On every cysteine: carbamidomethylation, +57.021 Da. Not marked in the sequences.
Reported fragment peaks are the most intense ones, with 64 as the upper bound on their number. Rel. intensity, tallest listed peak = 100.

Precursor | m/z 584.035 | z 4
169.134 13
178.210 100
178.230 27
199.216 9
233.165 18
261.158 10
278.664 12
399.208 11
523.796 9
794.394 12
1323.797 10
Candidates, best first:
- LFPVECPK(+114.04)TVENFCVHSR 60%
Neutral mass: 2332.111 Da
Annotated peaks:
  399.208 y(3)
  794.394 y(12)++
  261.158 b(2)
  233.165 a(2)

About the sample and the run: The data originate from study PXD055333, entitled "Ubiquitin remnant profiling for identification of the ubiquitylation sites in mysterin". Sample organism: Homo sapiens. The proteins were cleaved with trypsin. Instrument: Orbitrap Fusion Lumos (fragmentation by HCD).